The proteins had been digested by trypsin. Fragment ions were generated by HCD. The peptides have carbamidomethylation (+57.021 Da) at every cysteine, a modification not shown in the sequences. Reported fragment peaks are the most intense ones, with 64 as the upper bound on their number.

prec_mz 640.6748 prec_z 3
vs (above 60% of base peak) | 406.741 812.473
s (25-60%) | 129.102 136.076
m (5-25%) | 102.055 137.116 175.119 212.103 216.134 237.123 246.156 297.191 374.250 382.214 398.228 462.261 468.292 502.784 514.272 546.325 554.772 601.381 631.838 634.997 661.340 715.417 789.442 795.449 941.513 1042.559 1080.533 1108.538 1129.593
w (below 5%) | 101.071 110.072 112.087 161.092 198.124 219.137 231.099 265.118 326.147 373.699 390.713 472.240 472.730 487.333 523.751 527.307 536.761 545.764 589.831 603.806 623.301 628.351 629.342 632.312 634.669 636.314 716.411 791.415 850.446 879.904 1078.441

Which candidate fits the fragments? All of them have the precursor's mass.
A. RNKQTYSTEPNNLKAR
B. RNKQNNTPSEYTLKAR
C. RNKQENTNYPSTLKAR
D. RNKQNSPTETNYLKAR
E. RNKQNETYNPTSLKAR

A. Matched b and y ions stand at 16 for A, 5 for B, 6 for C, 5 for D and 6 for E.

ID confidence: 99%
What each peak is: 101.071 -> Imm-Q; 102.055 -> Imm-E; 112.087 -> Imm-R-NH3; 136.076 -> Imm-Y; 175.119 -> y(1); 212.103 -> internal PN; 231.099 -> internal TE; 237.123 -> internal TY-CO; 246.156 -> y(2); 265.118 -> internal TY; 326.147 -> internal PNN; 374.250 -> y(3); 382.214 -> b(3)-NH3; 398.228 -> y(7)-NH3^2; 406.741 -> y(7)^2; 462.261 -> y(8)-H2O^2; 487.333 -> y(4); 527.307 -> b(4); 545.764 -> b(9)-H2O^2; 554.772 -> b(9)^2; 601.381 -> y(5); 628.351 -> b(5); 634.669 -> parent-H2O^3; 634.997 -> parent-NH3^3; 715.417 -> y(6); 791.415 -> b(6); 795.449 -> y(7)-NH3; 812.473 -> y(7); 941.513 -> y(8); 1042.559 -> y(9); 1108.538 -> b(9); 1129.593 -> y(10)